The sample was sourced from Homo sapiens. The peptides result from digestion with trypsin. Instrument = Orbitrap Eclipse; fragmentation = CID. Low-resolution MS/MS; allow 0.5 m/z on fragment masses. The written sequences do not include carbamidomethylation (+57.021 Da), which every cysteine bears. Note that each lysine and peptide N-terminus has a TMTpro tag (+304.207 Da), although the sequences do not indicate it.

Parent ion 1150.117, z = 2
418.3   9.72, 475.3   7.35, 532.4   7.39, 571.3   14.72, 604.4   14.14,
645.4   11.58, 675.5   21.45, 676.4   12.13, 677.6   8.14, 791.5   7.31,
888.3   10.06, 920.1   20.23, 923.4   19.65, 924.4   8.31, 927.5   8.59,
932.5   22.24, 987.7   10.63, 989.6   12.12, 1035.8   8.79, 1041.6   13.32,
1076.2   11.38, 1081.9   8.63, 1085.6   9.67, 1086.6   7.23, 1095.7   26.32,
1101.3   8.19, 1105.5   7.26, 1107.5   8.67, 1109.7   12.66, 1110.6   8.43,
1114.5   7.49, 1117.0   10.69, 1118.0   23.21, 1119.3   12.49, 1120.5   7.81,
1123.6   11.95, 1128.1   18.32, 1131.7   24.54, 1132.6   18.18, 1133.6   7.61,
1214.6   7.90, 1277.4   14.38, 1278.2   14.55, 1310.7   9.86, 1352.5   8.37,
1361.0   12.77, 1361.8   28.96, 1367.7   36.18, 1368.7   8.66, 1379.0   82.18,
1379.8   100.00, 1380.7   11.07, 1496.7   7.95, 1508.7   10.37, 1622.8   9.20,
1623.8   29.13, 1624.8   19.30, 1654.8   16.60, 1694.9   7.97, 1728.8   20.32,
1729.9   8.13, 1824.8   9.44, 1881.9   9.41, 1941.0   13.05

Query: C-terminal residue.
Arginine, R.

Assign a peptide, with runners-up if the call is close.
GLGLGTEGPQGTGGLEPDLAR [confident, 98%]

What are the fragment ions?
m/z 1367.7: y14
m/z 932.5: b7
m/z 675.5: y14-H2O(2+)
m/z 1728.8: b16
m/z 1654.8: y17
m/z 571.3: y5
m/z 1941.0: b18
m/z 989.6: b8
m/z 645.4: b4
m/z 1310.7: y13
m/z 1085.6: y11
m/z 1824.8: y19
m/z 1368.7: y14 iso1
m/z 927.5: y9
m/z 1729.9: b16 iso1
m/z 1496.7: y15
m/z 1214.6: b10
m/z 532.4: b3
m/z 475.3: b2
m/z 1086.6: b9

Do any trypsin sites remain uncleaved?
No.

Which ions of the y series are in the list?
y5, y9, y11, y13, y14, y15, y17 and y19.

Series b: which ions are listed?
b2, b3, b4, b7, b8, b9, b10, b16 and b18.